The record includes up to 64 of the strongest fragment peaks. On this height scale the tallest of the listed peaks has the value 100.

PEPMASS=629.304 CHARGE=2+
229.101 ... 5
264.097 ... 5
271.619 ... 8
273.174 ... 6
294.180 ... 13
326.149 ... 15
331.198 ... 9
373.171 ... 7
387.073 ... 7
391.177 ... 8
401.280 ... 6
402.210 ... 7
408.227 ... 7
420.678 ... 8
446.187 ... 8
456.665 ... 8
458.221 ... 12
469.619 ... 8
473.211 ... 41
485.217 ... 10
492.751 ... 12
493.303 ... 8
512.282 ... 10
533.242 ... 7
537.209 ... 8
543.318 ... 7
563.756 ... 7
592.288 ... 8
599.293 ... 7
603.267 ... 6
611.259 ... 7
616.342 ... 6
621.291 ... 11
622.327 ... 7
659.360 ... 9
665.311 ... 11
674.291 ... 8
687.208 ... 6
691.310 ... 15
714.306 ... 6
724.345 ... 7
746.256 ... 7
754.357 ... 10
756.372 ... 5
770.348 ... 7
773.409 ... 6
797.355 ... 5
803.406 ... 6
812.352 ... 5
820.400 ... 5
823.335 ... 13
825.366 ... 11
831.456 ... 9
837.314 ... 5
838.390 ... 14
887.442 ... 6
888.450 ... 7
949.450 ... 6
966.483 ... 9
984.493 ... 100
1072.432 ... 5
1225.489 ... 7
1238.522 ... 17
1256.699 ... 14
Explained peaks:
984.493 y8
473.211 int PNNF
294.180 y2
492.751 y8++
485.217 b4
512.282 y4
659.360 y5
888.450 y7 M+1
887.442 y7
773.409 y6
756.372 y6-NH3
Proposed peptides:
1. IC[Carbamidomethyl]PNNFFAFK (secure)
PTMs: carbamidomethylation on C2; Molecular formula: C60H84N14O14S; Calculated mass: 1256.6012 Da; Cleavages seen: 6 of 9; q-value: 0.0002; Measured neutral mass: 1256.593 Da; Order not fixed by the main ion series: I1-C2, F7-A8, F9-K10

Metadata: The specimen is from Mus musculus. Sample conditions: material: sperm from caudal epididymis; time: 8 weeks old; multiplexed genotypes: Tmem232 knockout and wild type. Digestion protease: trypsin. The instrument was timsTOF Pro. Fragments with a clear isotope pattern were recalculated as singly charged ions.